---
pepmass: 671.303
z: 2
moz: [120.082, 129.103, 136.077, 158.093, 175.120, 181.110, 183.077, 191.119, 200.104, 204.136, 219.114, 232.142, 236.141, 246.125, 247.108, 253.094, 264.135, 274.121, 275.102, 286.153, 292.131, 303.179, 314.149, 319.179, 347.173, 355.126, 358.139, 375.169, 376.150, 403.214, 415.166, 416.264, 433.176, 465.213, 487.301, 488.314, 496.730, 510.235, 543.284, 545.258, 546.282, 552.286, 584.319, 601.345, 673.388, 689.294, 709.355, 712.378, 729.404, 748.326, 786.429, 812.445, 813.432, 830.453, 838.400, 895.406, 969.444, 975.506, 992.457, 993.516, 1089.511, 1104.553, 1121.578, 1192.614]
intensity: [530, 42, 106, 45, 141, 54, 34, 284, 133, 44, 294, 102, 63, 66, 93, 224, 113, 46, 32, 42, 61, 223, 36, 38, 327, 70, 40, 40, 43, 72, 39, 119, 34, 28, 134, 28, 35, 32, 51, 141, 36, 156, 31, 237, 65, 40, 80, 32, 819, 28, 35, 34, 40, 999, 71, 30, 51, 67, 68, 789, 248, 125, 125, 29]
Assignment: HDPPFTEDMPR - firm, 99%
PTMs: none; Calculated mass: 1340.5819 Da; Residues whose order the peaks leave open: H1-D2, T6-D8, M9-P10
Interpreted peaks: 120.082 is imm(F) | 158.093 is y1-NH3 | 175.120 is y1 | 253.094 is b2 | 403.214 is y3 | 496.730 is y8++ | 545.258 is y9++ | 748.326 is y6 | 895.406 is y7 | 992.457 is y8 | 1089.511 is y9

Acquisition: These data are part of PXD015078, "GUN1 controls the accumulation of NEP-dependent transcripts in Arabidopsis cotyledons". The sample analysed here came from Arabidopsis thaliana. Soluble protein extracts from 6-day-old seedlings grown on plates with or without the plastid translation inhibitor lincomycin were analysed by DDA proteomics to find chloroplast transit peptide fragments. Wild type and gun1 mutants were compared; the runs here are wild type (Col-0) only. Conditions of this sample: strain: Col-0; genotype: wild type; material: seedlings (cotyledons); treatment: lincomycin; time: 6 days after sowing; extract: soluble protein fraction. The digest was prepared with trypsin. Instrument = Q Exactive.